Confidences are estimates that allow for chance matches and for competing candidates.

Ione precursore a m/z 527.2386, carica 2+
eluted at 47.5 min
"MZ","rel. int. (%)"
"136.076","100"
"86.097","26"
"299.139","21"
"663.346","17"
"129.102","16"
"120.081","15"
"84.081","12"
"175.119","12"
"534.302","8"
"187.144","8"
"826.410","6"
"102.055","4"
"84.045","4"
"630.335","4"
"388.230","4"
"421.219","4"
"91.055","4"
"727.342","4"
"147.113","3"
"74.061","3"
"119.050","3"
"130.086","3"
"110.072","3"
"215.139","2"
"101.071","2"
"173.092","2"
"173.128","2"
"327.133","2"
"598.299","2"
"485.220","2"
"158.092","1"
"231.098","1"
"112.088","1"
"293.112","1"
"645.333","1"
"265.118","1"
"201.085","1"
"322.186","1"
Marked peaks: y1 at 175.119; y3 at 485.220; y4 at 598.299; y5 at 727.342; b2 at 327.133; y1-17 at 158.092; y3-64 at 421.219; y4-64 at 534.302; y5-64 at 663.346; y6-64 at 826.410; a2 at 299.139; YE-28 internal at 265.118; YE internal at 293.112; E-18 immonium at 84.045; L/I immonium at 86.097; E immonium at 102.055; R-17 immonium at 112.088; Y immonium at 136.076
Proposed peptides:
1. YYELYM[Oxidation]R - 98%
Cleavages seen: 4 of 6 | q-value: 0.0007

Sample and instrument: The sample was sourced from Arabidopsis thaliana. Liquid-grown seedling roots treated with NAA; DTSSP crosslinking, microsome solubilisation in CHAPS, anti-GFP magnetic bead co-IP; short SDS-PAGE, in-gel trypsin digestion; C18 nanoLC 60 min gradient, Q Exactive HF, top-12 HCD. Conditions of this sample: strain: Col-0; material: roots; treatment: naphthyl acetic acid; dose: 5 µM; time: 3 days after treatment (17 days growth); medium: 0.3x Murashige and Skoog, 1% sucrose, liquid; extract: anti-GFP co-immunoprecipitation of crosslinked microsomes. The protease here was trypsin.